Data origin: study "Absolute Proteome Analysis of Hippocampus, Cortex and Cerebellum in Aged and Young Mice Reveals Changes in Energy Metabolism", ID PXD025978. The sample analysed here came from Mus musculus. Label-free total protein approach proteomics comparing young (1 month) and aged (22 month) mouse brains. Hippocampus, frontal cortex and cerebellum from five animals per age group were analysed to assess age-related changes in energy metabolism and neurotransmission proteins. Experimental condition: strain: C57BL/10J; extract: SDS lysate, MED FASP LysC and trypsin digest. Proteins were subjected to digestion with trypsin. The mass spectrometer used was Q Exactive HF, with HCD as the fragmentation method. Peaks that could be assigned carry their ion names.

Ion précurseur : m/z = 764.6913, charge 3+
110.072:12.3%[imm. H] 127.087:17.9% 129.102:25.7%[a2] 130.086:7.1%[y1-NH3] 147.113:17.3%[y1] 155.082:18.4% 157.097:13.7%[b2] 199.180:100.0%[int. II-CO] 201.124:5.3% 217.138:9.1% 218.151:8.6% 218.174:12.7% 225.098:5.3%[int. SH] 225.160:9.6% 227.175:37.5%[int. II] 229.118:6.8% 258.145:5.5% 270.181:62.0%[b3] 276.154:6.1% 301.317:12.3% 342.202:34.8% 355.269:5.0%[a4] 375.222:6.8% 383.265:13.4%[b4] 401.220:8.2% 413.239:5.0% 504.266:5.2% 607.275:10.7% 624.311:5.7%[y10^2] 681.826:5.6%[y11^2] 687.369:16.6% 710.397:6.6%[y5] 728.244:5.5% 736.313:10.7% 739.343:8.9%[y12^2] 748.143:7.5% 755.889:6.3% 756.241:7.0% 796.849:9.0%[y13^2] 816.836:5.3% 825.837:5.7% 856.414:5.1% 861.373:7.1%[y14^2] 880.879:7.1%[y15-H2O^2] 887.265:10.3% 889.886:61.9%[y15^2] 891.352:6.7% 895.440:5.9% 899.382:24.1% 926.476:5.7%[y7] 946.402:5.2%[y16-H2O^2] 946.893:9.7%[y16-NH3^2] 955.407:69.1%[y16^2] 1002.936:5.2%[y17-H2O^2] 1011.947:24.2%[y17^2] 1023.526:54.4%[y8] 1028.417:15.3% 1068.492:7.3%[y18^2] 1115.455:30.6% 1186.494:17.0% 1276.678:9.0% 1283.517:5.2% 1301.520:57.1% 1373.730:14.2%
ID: GVIIMGEDDDSHPSEMRLYK (prob. 0.99)
Calculated monoisotopic mass: 2291.0562 Da
Precursor error: -1.8 ppm
Matched intensity: 57%
Cleavages seen: 13 of 19
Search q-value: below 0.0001
Taxon: Mus musculus
Neutral mass: 2291.052 Da